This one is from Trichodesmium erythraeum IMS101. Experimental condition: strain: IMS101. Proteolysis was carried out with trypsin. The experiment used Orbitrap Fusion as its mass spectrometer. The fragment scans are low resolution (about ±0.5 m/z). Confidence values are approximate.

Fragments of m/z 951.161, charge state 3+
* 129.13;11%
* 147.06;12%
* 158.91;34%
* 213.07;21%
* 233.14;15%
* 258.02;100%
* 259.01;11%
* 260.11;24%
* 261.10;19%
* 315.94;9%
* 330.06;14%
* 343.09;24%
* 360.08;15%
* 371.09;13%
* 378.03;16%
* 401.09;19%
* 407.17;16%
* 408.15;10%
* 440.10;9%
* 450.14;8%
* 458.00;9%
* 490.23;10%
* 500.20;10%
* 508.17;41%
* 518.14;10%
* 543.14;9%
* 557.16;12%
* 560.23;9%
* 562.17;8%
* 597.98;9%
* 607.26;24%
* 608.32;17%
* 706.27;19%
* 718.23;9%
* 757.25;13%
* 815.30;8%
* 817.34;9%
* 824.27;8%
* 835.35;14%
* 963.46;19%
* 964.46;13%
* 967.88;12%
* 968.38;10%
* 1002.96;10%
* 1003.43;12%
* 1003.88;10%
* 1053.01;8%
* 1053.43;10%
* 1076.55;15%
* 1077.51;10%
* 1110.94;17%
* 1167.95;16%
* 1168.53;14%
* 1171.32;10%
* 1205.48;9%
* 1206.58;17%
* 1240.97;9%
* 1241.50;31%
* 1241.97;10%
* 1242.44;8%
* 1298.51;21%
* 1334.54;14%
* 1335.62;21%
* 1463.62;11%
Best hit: TGVLFDDVAGVDEAKEELQEVVTFLK
Probability: 99%
Modified residues: none; Formula: C128H203N29O44; Matched intensity: 54%; Protein: ATP-dependent zinc metalloprotease FtsH (ftsH, Q10W04); Observed mass: 2850.461 Da
Matched peaks:
- 258.02: b3
- 508.17: y4
- 158.91: b2
- 1241.50: y22++
- 260.11: y2
- 343.09: a4
- 607.26: y5
- 706.27: y6
- 963.46: y8
- 407.17: y3
- 1167.95: y21++
- 1076.55: y9
- 835.35: y7
- 1334.54: y11
- 371.09: b4
- 964.46: y8 M+1
- 967.88: y17++
- 1003.43: y18++
- 147.06: y1
- 1077.51: y9 M+1
- 500.20: b5-H2O
- 518.14: b5
- 490.23: y4-H2O or a5
- 1205.48: y10
- 817.34: y7-H2O
- 1053.01: y19++
- 824.27: b16++